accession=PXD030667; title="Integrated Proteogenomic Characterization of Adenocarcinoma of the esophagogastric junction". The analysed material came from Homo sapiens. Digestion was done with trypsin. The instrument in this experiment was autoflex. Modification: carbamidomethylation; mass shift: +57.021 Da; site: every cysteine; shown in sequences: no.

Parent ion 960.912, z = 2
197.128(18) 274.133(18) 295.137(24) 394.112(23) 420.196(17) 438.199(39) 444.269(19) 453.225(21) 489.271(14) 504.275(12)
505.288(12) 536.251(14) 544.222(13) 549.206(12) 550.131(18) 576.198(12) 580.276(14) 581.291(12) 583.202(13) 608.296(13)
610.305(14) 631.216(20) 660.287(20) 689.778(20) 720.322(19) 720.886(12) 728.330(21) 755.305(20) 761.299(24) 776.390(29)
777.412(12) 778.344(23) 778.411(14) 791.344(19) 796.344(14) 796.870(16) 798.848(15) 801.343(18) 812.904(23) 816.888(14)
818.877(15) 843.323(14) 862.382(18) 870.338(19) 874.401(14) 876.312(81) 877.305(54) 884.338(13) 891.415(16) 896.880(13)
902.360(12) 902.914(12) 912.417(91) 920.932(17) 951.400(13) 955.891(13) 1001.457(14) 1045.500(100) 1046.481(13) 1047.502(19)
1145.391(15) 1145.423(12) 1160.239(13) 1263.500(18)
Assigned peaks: 580.276 y4 | 776.390 y6 +PV | 891.415 y7 +D | 1045.500 y9 +PG | 761.299 b6 | 876.312 b7 +D | 1145.423 b10 +PGD | 874.401 y7-NH3 | 896.880 y15-NH3²⁺ | 438.199 b4-H3PO4 | 778.344 b7-H3PO4
Proposed sequence: [Gln->pyro-Glu]-QEKS[Phospho]PQDPGDPVQYNR
Probability correct: 0.90
Other possibilities: none
Modified residues: cyclisation to pyroglutamate on the N-terminus and phosphorylation on S4
Calculated monoisotopic mass: 1919.8051 Da
Bond coverage: 5 of 15
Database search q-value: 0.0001
Source protein: Melanophilin (MLPH, Q9BV36)
Residues: 441-456
Observed mass: 1919.809 Da
Order not fixed by the main ion series: Q1-Q6, P8-G9, P11-V12, Q13-R16